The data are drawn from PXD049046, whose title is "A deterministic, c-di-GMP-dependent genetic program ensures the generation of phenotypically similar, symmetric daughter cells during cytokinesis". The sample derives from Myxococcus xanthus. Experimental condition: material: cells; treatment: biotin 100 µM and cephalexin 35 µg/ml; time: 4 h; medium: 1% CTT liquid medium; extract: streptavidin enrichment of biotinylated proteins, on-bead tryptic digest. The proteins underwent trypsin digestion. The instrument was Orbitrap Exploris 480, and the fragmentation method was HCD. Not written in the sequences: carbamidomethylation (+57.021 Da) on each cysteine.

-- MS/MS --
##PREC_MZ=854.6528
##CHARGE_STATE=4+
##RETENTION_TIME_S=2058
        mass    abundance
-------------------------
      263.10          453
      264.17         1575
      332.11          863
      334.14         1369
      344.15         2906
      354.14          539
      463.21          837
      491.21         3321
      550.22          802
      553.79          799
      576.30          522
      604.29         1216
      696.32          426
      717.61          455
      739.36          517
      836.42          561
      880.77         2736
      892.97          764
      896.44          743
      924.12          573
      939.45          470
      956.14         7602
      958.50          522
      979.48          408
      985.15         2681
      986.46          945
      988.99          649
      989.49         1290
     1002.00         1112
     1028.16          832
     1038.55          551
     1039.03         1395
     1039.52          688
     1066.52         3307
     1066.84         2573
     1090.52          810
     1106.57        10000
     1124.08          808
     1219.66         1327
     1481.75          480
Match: FADESPEPSLDELWRDTIVEEGEEDVRPR (low, 60%) / anything else (low, 40%)
Marked peaks: 956.14 y24+++; 1066.52 y27+++; 880.77 y22+++; 985.15 y25+++; 264.17 y4++; 334.14 b3+; 332.11 int(DES); 1028.16 y26+++; 550.22 b5+
Probable co-eluting peptide: DIDFLPLTVEYQEK, charge 2, m/z 855.44; its peaks: 344.15 b3+; 491.21 b4+; 696.32 y5+; 896.44 y7+; 1106.57 y9+; 1219.66 y10+; 1481.75 y12+